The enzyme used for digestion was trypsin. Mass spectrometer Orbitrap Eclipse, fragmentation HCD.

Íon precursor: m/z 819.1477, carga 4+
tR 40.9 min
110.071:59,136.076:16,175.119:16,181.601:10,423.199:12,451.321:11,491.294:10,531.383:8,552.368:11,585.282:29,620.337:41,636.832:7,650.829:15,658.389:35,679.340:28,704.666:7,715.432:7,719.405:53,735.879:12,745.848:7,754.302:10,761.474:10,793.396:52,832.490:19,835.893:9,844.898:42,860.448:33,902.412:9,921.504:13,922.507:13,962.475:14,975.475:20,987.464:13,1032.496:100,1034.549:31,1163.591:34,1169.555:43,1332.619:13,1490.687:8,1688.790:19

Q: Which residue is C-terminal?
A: It is arginine (R).

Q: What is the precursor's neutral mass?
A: 3272.562 Da, the result of (m/z minus 1.00728) times 4.

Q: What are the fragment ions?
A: 110.07 -> H immonium; 136.08 -> Y immonium; 175.12 -> y1; 423.20 -> int HGID; 491.29 -> b1; 585.28 -> y10(2+); 620.34 -> b2; 650.83 -> b8(2+); 658.39 -> y5; 679.34 -> b9(2+); 719.41 -> b3; 735.88 -> b10(2+); 745.85 -> y13(2+); 793.40 -> b11(2+); 832.49 -> b4; 835.89 -> y15-H2O(2+); 844.90 -> y15(2+); 860.45 -> y7; 902.41 -> y16(2+); 962.48 -> b15-H2O(2+); 975.48 -> y8; 987.46 -> y18(2+); 1032.50 -> y9; 1034.55 -> b6; 1163.59 -> b7; 1169.56 -> y10; 1332.62 -> y11; 1490.69 -> y13; 1688.79 -> y15

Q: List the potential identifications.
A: [+304.2071]-WEVISDEHGIDPTGTYHGDSDLQLER
Reliability: confident
Competing matches: none close

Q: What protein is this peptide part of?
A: Tubulin beta-4A chain (Tubb4a, Q9D6F9), residues 21 to 46; number of other genes with the same peptide: 1.

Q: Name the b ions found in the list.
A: b1, b2, b3, b4, b6, b7, b8, b9, b10 and b11.

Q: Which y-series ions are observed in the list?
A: y1, y5, y7, y8, y9, y10, y11, y13, y15, y16 and y18.